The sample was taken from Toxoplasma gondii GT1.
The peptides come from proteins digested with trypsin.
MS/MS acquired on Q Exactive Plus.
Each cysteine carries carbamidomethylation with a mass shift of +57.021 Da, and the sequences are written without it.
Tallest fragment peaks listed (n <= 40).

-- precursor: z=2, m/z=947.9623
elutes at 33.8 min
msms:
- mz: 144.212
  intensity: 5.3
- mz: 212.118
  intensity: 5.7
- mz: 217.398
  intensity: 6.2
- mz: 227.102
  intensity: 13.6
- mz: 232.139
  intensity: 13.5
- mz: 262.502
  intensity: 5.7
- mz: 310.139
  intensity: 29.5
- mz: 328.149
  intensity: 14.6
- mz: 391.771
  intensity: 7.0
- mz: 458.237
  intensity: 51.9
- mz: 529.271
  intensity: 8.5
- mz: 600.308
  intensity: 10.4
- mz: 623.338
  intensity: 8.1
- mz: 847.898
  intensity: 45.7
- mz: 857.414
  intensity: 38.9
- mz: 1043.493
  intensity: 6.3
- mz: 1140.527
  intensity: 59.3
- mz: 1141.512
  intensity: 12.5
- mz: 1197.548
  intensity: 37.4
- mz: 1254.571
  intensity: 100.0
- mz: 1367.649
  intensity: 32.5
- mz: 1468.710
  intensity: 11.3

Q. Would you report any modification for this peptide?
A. No, none.

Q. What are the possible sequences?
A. LSPETLGGPGEGAEAAPEGR
Confidence: 99%

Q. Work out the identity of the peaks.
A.
232.139: y2
458.237: y4
529.271: y5
600.308: y6
857.414: y9
1043.493: y11
1140.527: y12
1197.548: y13
1254.571: y14
1367.649: y15
1468.710: y16
847.898: y18++
623.338: b6-H2O
227.102: internal PE
310.139: internal PET-H2O
328.149: internal PET

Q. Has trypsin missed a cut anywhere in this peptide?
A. There are none.

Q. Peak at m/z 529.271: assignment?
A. That peak, m/z 529.271, is y5: the last 5 residues (APEGR), charge 1+.

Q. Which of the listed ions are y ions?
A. y2, y4, y5, y6, y9, y11, y12, y13, y14, y15, y16 and y18.